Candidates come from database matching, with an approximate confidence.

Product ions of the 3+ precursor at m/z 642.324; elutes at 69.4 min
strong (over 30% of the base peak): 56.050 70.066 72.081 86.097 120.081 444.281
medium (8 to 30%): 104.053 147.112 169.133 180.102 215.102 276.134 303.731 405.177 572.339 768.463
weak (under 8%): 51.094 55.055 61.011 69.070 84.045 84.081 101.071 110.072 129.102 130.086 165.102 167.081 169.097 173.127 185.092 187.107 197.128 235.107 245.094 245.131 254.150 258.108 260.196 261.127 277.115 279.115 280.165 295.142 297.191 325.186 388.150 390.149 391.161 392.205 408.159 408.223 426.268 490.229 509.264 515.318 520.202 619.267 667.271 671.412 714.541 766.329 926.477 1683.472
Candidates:
* VDFQEFM[Oxidation]IMPVGAPSIK: 0.50
* VDFQEFMIM[Oxidation]PVGAPSIK: 0.45
Localization is not certain.
Protein: Enolase (eno, A0A3F3HFR4); Position in protein: 161-177; Measured neutral mass: 1923.950 Da
Peak assignments under the best match: {"imm(L/I)": 86.10, "imm(V)": 72.08, "imm(F)": 120.08, "y4": 444.28, "imm(P)": 70.07, "y8": 768.46, "imm(M)": 104.05, "y6": 572.34, "PV-CO internal": 169.13, "b2": 215.10, "y1": 147.11, "FQ internal": 276.13, "FQE internal": 405.18, "PVGA internal": 325.19, "a2": 187.11, "y1-H2O": 129.10, "imm(Q)": 101.07, "AP internal": 169.10, "y1-NH3": 130.09, "y2": 260.20, "DFQE internal": 520.20, "imm(K-NH3)": 84.08, "y7": 671.41, "PV internal": 197.13, "y4-H2O": 426.27, "b5": 619.27, "QE internal": 258.11, "PVG internal": 254.15, "EF internal": 277.12, "M[Oxidation]I internal": 261.13, "imm(E-H2O)": 84.05, "DFQ internal": 391.16, "PS internal": 185.09, "PS-H2O internal": 167.08, "b4": 490.23, "y5": 515.32, "IM internal": 245.13}

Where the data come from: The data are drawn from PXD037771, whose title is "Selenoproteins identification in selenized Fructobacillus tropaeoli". Sample source (organism): Fructobacillus tropaeoli. Sample conditions: strain: CRL 2034; material: cell-free extract; medium: MRSf; time: 24 h growth; extract: size-exclusion chromatography selenium peak fraction, trypsin digest. Digestion of the proteins employed trypsin. The mass spectrometer used was Q Exactive HF, with HCD as the fragmentation method.